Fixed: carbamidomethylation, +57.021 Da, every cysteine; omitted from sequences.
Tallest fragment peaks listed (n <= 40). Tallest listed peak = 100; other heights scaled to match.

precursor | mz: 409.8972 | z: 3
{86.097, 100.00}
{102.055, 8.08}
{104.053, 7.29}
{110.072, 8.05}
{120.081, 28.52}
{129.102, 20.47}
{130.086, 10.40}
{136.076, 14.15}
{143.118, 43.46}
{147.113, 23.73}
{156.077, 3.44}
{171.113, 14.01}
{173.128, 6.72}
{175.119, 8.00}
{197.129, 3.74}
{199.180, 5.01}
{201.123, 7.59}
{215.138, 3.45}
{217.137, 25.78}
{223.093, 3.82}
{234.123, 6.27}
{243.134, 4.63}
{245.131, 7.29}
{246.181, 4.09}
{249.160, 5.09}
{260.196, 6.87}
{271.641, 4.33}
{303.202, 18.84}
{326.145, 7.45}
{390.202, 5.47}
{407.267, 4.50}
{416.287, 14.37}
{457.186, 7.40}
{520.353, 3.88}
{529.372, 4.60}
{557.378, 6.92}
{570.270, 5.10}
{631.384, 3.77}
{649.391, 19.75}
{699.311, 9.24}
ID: STHMLEIIGVK
Est. probability: 99%
Other candidates: none in contention
Modified residues: none | Molecular formula: C54H94N14O16S | Monoisotopic mass: 1226.6693 Da | Matched intensity: 70% | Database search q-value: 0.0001 | From protein: Ribosome biogenesis protein NSA2 homolog (GL50803_0011755, A8B8T6) | Position in protein: 190-200 | Organism: Giardia intestinalis | Order taken from the database: S1-H3
Peaks accounted for: y1 = 147.113; y2 = 246.181; y3 = 303.202; y4 = 416.287; y5 = 529.372; b3 = 326.145; b4 = 457.186; b5 = 570.270; b6 = 699.311; y1-H2O = 129.102; y1-NH3 = 130.086; internal IG-CO = 143.118; internal IG = 171.113; internal LE-CO = 215.138; internal ML-CO = 217.137; internal LE = 243.134; internal ML = 245.131; imm(L/I) = 86.097; imm(E) = 102.055; imm(M) = 104.053; imm(H) = 110.072

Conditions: Derived from Giardia lamblia ATCC 50803. The peptides come from proteins digested with trypsin. Mass spectrometer Q Exactive Plus, fragmentation HCD.